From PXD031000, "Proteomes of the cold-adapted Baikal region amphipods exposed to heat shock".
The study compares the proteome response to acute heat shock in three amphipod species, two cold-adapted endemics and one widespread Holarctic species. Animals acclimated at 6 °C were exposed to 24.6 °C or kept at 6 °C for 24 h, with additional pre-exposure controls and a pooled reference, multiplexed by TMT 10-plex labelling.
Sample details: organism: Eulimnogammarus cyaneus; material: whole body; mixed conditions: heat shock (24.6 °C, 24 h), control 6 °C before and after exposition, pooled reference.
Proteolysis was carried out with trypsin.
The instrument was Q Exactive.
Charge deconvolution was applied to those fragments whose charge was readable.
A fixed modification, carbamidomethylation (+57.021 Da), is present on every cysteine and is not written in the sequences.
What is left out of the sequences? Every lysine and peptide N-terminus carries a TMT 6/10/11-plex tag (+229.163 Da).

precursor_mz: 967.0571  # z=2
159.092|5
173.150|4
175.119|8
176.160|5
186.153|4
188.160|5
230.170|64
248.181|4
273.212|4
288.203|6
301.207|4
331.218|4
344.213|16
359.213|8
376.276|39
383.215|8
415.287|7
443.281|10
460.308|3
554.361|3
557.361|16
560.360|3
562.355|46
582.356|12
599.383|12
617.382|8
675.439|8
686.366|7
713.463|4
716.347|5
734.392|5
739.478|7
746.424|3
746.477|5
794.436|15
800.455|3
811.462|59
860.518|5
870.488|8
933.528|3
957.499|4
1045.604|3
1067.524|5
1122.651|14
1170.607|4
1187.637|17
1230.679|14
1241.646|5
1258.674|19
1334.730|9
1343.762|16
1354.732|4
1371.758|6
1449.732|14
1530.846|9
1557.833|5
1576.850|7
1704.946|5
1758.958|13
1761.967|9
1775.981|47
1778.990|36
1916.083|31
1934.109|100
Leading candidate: NVRPDYVNAIWK [0.99]
Modified residues: only the fixed ones
Molecular formula: C84[13C]8H143N21[15N]2O22
Calculated mass: 1932.0987 Da
Precursor error: +0.5 ppm
Intensity explained: 50%
Cleavages seen: 9 of 11
Measured neutral mass: 1932.100 Da
Order not shown by the fragments: P4-D5, Y6-V7
Assignments:
159.092|5 imm W
173.150|4 none
175.119|8 none
176.160|5 none
186.153|4 none
188.160|5 none
230.170|64 intact tag
248.181|4 none
273.212|4 none
288.203|6 none
301.207|4 none
331.218|4 none
344.213|16 b1
359.213|8 none
376.276|39 y1
383.215|8 none
415.287|7 a2
443.281|10 b2
460.308|3 none
554.361|3 none
557.361|16 none
560.360|3 none
562.355|46 y2
582.356|12 b3-NH3
599.383|12 b3
617.382|8 none
675.439|8 y3
686.366|7 none
713.463|4 none
716.347|5 none
734.392|5 none
739.478|7 none
746.424|3 none
746.477|5 y4
794.436|15 b5-NH3
800.455|3 none
811.462|59 b5
860.518|5 y5
870.488|8 none
933.528|3 none
957.499|4 b6-NH3
1045.604|3 none
1067.524|5 none
1122.651|14 y7
1170.607|4 b8-NH3
1187.637|17 b8
1230.679|14 a9
1241.646|5 b9-NH3
1258.674|19 b9
1334.730|9 y9
1343.762|16 a10
1354.732|4 b10-NH3
1371.758|6 b10
1449.732|14 none
1530.846|9 none
1557.833|5 b11
1576.850|7 none
1704.946|5 none
1758.958|13 none
1761.967|9 none
1775.981|47 none
1778.990|36 none
1916.083|31 none
1934.109|100 none